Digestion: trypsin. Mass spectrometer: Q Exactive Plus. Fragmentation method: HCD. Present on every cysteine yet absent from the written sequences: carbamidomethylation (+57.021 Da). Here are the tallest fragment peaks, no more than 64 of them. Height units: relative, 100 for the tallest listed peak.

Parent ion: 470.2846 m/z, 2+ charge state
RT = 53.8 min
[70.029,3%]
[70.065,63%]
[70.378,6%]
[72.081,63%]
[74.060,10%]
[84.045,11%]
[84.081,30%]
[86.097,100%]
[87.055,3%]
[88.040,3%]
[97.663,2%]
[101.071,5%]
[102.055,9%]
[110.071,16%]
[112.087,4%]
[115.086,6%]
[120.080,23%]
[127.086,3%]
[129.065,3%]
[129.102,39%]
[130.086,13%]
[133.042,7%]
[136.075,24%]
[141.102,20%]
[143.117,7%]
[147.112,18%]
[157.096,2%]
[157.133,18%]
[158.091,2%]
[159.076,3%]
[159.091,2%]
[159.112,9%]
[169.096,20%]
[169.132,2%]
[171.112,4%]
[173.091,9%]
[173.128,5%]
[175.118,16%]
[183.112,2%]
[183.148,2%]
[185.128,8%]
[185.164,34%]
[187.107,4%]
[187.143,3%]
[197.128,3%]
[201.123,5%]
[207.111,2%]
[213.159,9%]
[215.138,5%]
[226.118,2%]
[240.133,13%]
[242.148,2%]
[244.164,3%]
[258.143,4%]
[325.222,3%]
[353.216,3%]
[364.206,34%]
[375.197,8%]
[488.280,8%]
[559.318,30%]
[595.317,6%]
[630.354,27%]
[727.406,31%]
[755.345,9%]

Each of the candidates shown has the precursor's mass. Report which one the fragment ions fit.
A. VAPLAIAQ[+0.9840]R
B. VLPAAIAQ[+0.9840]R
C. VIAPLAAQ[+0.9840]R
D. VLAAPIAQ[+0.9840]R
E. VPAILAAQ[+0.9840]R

VLPAAIAQ[+0.9840]R, candidate B.

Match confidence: very high, 98%
Identified fragments: [(175.118, "y1"), (375.197, "y3"), (488.280, "y4"), (559.318, "y5"), (630.354, "y6"), (727.406, "y7"), (364.206, "y7^2+"), (213.159, "b2"), (158.091, "y1-17"), (185.164, "a2"), (141.102, "int PA-28"), (157.133, "int AI-28"), (169.096, "int PA"), (185.128, "int AI"), (240.133, "int PAA"), (353.216, "int LPAA"), (70.065, "P immonium"), (72.081, "V immonium"), (86.097, "L/I immonium"), (112.087, "R-17 immonium")]